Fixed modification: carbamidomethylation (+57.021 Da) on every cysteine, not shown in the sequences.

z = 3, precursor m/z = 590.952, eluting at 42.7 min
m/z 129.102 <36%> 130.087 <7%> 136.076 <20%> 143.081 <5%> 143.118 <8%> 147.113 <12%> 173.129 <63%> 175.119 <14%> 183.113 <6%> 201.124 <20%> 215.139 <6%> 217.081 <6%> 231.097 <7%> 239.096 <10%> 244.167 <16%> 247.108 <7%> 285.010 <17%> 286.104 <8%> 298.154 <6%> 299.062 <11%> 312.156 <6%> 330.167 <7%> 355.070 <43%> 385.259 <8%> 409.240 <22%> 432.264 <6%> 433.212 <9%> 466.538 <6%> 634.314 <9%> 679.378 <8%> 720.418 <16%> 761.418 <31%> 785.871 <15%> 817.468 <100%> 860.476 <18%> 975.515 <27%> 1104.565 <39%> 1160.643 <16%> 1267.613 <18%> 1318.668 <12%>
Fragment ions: y1 (175.119); y3 (432.264); y6 (761.418); y7 (860.476); y8 (975.515); y9 (1104.565); y10 (1267.613); y10^2 (634.314); y13^2 (785.871); b2 (201.124); b2-H2O (183.113); a2 (173.129); SE internal (217.081); SEL-H2O internal (312.156); SEL internal (330.167); immonium Y (136.076)
Proposed sequence: SLSSEYEDVSELKER
Posterior probability: 0.99
Modifications: none
Chemical formula: C74H119N19O31
Calculated monoisotopic mass: 1769.8319 Da
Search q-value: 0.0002

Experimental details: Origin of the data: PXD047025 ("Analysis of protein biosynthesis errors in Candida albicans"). The sample was taken from Candida albicans. The proteins had been digested by trypsin. Instrument: Q Exactive.